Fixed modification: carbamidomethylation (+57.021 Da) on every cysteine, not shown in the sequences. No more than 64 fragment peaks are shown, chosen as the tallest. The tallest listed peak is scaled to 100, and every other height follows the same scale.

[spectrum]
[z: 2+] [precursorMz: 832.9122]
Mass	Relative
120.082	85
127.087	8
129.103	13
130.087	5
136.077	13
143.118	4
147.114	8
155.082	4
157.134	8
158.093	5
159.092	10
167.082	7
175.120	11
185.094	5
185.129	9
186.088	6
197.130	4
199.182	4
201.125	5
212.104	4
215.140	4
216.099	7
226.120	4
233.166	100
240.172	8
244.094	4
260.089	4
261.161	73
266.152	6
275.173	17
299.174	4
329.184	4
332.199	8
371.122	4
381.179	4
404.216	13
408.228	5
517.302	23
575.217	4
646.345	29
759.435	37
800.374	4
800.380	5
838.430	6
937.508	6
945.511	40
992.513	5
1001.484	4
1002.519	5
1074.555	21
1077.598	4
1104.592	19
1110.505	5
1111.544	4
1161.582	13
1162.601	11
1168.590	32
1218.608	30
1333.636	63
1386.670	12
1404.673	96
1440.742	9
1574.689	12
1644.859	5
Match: FLAN[Deamidated]GSEWLELEGAK (confidence 0.99)
Formula: C76H113N17O25
Theoretical neutral mass: 1663.8094 Da
Precursor error: +0.3 ppm
Share of listed intensity explained: 74%
Bond coverage: 12 of 14
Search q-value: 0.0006
Neutral mass: 1663.810 Da
Stretches of unproven order: F1-L2, G13-A14
Matched peaks: 147.114 [y(1)], 275.173 [y(3)], 404.216 [y(4)], 517.302 [y(5)], 646.345 [y(6)], 759.435 [y(7)], 945.511 [y(8)], 1074.555 [y(9)], 1161.582 [y(10)], 1218.608 [y(11)], 1333.636 [y(12)], 1404.673 [y(13)], 261.161 [b(2)], 332.199 [b(3)], 129.103 [y(1)-H2O], 130.087 [y(1)-NH3], 201.125 [y(2)-NH3], 1386.670 [y(13)-H2O], 1001.484 [b(9)-H2O], 233.166 [a(2)], 157.134 [int. LA-CO], 185.129 [int. LA], 244.094 [int. AN[Deamidated]G], 260.089 [int. N[Deamidated]GS], 120.082 [immonium F], 159.092 [immonium W]

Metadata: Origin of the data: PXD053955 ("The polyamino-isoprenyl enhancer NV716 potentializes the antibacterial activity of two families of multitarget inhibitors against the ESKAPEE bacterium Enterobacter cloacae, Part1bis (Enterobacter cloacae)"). The biological source of the sample is Enterobacter cloacae. Sample details: strain: ATCC 23355; material: cell lysate; extract: streptavidin enrichment of click-labelled proteins. Cleaved with trypsin. The experiment used Q Exactive Plus as its mass spectrometer. Processing: isotope clusters collapsed and converted to charge 1; other peaks left as measured.